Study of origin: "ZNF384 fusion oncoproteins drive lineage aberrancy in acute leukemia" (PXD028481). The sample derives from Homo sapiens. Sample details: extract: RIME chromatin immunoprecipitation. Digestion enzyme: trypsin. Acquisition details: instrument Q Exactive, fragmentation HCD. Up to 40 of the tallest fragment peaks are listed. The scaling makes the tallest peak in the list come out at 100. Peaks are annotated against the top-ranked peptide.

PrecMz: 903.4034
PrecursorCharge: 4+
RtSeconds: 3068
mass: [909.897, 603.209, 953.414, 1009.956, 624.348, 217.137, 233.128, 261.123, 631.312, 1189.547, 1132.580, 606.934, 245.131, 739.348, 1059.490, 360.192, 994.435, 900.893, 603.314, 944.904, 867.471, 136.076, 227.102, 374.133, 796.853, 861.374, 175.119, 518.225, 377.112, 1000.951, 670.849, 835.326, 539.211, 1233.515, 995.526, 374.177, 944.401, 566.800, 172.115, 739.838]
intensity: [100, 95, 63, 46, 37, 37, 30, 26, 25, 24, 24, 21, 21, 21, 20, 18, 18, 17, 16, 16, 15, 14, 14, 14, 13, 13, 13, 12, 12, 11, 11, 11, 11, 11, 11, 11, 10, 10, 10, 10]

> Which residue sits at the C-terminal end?
R = arginine.

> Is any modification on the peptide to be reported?
Yes. Present: oxidation on M9.

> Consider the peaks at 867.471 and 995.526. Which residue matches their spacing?
They sit 128.055 apart, and that matches glutamine (Q) (residue mass 128.059).

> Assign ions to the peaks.
175.119 (y1), 624.348 (y5), 867.471 (y7), 995.526 (y8), 1132.580 (y9), 566.800 (y9^2), 739.348 (y12^2), 796.853 (y13^2), 861.374 (y14^2), 909.897 (y15^2), 606.934 (y15^3), 953.414 (y16^2), 1009.956 (y17^2), 1059.490 (y18^2), 1189.547 (y20^2), 245.131 (b2), 374.177 (b3), 518.225 (b5), 631.312 (b6), 1233.515 (b11), 900.893 (y15-H2O^2), 944.401 (y16-H2O^2), 944.904 (y16-NH3^2), 1000.951 (y17-H2O^2), 217.137 (a2), 603.314 (a6), 227.102 (internal PE), 233.128 (internal PY-CO), 261.123 (internal PY), 360.192 (internal PYV), 377.112 (internal M(ox)ND), 603.209 (internal PEM(ox)ND), 136.076 (imm Y)

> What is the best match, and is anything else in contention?
MLESGLPEM(ox)NDPYVLSPEDDDDHQKDGKTYR
Probability: 99%
Lower-ranked matches: none found

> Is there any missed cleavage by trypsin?
Missed cleavage count: 2; located after K25 and K28.